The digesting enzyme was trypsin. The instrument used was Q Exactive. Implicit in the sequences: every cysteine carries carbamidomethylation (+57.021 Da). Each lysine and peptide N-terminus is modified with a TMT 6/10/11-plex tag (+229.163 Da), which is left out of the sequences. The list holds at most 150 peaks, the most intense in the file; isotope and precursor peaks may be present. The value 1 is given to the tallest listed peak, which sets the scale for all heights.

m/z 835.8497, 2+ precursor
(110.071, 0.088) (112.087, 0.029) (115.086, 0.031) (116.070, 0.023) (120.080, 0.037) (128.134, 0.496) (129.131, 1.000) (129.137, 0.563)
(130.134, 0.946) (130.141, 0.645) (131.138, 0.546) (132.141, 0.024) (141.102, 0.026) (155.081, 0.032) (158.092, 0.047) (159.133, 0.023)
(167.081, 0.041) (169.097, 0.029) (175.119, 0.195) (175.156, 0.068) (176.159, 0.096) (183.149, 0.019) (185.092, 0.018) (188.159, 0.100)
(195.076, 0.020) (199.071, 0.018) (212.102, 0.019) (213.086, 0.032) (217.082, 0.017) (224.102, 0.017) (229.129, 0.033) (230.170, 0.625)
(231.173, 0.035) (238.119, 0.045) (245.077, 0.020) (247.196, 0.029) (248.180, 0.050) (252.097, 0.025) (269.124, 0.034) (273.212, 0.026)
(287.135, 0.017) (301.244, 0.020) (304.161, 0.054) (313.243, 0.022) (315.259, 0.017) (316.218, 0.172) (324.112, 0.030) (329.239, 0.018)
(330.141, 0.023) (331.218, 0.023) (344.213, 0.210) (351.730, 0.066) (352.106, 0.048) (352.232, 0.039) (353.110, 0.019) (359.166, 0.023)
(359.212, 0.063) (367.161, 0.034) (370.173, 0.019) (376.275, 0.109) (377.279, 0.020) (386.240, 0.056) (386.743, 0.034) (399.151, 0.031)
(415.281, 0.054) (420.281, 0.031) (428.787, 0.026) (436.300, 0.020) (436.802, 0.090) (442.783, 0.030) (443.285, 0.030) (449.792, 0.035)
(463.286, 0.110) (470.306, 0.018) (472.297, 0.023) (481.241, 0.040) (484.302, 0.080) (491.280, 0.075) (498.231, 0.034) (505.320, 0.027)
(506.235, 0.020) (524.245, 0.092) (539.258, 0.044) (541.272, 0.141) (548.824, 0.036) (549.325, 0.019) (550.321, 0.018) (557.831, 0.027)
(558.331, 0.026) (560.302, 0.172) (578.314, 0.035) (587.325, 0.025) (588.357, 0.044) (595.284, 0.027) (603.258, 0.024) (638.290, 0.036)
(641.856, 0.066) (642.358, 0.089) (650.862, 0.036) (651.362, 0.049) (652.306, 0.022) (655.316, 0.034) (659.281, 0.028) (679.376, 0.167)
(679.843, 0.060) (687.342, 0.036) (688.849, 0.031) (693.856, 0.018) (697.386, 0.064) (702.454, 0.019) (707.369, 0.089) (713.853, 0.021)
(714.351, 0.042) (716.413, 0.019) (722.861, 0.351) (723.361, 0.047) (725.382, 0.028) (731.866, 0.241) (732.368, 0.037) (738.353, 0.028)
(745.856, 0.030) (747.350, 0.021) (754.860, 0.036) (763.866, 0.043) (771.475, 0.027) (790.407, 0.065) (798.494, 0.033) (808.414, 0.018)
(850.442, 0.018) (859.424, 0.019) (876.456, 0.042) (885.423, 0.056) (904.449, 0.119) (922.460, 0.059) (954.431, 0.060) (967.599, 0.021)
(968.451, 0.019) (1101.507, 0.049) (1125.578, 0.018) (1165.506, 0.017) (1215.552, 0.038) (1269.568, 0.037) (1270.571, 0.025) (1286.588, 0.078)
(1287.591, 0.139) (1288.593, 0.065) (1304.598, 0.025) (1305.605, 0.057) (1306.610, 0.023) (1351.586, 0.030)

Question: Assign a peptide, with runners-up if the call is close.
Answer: NFS[+79.9663]FM[+15.9949]NPGM[+15.9949]ER
P(correct): 0.99

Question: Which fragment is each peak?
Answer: 112.09: imm(R-NH3) | 120.08: imm(F) | 128.13: reporter | 129.13: reporter | 129.14: reporter | 130.13: reporter | 130.14: reporter | 131.14: reporter | 132.14: reporter isotope | 158.09: y(1)-NH3+ | 175.12: y(1)+ | 230.17: tag ion | 231.17: tag ion isotope | 287.14: y(2)-NH3+ | 304.16: y(2)+ | 316.22: a(1)+ | 344.21: b(1)+ | 463.29: a(2)+ | 491.28: b(2)+ | 541.27: y(5)-CH4SO+ | 560.30: b(3)-H3PO4+ | 655.32: y(6)-CH4SO+ | 707.37: b(4)-H3PO4+ | 968.45: b(6)-H3PO4+ | 1269.57: b(9)-H3PO4+ | 1270.57: b(9)-H3PO4+ isotope

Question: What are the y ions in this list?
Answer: y1 and y2.